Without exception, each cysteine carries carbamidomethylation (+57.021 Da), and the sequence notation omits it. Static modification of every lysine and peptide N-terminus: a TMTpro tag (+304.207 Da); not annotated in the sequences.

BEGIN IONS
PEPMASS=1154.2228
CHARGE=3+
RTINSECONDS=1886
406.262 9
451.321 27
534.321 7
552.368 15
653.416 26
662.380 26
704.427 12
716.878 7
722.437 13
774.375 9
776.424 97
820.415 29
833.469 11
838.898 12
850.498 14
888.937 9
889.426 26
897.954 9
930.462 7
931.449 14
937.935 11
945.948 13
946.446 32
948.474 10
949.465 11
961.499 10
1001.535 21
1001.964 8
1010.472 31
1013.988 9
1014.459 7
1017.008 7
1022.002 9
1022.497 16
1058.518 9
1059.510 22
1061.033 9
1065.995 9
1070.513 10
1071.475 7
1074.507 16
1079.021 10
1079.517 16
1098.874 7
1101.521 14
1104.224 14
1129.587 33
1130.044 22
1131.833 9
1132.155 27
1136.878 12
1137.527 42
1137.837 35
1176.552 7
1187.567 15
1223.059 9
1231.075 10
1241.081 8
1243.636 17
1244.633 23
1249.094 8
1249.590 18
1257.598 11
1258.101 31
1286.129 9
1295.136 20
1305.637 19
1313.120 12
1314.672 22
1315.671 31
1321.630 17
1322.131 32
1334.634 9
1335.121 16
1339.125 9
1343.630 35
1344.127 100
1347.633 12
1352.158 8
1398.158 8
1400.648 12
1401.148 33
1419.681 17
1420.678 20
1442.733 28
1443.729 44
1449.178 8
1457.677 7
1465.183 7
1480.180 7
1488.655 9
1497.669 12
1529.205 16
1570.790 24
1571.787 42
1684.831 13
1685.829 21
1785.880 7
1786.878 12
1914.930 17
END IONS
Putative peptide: TQQNPQQNAQQNTQQNTQQQS(+79.97)TTK
Est. probability: 75%
Next best: TQQNPQQNAQQNTQQNTQQQST(+79.97)TK (confidence 10%)
Measured neutral mass: 3459.647 Da
Assigned peaks, taking the likeliest candidate: 451.32 = y1, 552.37 = y2, 653.42 = y3, 820.42 = y4, 948.47 = y5, 1305.64 = y8, 1419.68 = y9, 774.38 = y10²⁺, 945.95 = y13²⁺, 406.26 = b1, 534.32 = b2, 662.38 = b3, 776.42 = b4, 1001.54 = b6, 1129.59 = b7, 1243.64 = b8, 1314.67 = b9, 1442.73 = b10, 1570.79 = b11, 1684.83 = b12, 1785.88 = b13, 722.44 = y4-H3PO4, 850.50 = y5-H3PO4, 930.46 = y5-H2O, 931.45 = y5-NH3, 1058.52 = y6-H2O, 1059.51 = y6-NH3, 1187.57 = y7-NH3, 1244.63 = b8 isotope, 1315.67 = b9 isotope, 1420.68 = y9 isotope, 1443.73 = b10 isotope, 1571.79 = b11 isotope, 1685.83 = b12 isotope, 1786.88 = b13 isotope

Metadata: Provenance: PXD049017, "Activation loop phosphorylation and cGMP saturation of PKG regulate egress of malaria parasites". Taxonomy: Plasmodium falciparum 3D7. Sample details: strain: 3D7; material: schizonts; treatment: compound 2 for 2 h then washout for 15 min; extract: phosphopeptides (SMOAC TiO2 and Fe-NTA), high pH reversed-phase fraction; tmt mix: PKG-GFP control, pkg T695A and pkg T695E lines (rapamycin treated), 3 biological x 2 technical replicates; fraction: 4. The digesting enzyme was trypsin. Instrument: Orbitrap Eclipse; fragmentation: CID.